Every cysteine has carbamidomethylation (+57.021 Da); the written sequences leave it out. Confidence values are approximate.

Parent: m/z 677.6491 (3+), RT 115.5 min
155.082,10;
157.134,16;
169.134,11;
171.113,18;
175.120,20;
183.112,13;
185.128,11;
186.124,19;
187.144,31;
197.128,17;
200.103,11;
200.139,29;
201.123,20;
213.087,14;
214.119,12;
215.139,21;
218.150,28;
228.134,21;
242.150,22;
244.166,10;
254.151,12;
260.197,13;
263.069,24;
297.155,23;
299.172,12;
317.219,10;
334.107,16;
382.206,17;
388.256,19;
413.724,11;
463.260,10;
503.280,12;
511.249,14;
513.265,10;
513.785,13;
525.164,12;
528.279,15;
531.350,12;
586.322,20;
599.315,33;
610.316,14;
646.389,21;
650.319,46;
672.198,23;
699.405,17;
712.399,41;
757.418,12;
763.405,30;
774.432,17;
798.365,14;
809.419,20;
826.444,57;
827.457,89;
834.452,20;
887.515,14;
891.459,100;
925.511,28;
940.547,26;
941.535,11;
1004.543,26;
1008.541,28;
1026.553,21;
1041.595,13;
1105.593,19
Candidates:
1. M[+15.9949]DFDM[+15.9949]IETEIQDGTIIK: good
PTMs: oxidation on M1 and oxidation on M5
Chemical formula: C86H139N19O33S2
Calculated monoisotopic mass: 2029.9224 Da
Precursor error: +1.5 ppm
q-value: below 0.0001
Protein match: Cell division protein FtsZ (ftsZ, Q1LIN1)
Location: 1-17
Fragment ions: 260.197 -> y2, 187.144 -> y3^2+, 531.350 -> y5, 774.432 -> y7, 887.515 -> y8, 263.069 -> b2, 525.164 -> b4, 672.198 -> b5
Likely co-fragmented peptide: AKAEQALNVTLGAIM[+15.9949]DAVAK (3+, m/z 677.37): 200.139 -> b2, 218.150 -> y2, 317.219 -> y3, 388.256 -> y4, 503.280 -> y5, 528.279 -> b5, 599.315 -> b6, 650.319 -> y6, 712.399 -> b7, 763.405 -> y7, 826.444 -> b8, 891.459 -> y9, 925.511 -> b9, 1004.543 -> y10, 1026.553 -> b10, 1105.593 -> y11

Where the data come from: Sample from Cupriavidus metallidurans CH34. Sample conditions: medium: Tris-buffered mineral salt medium with sodium gluconate. Enzymatic digestion was performed using trypsin. Acquisition: HCD on Orbitrap Exploris 480.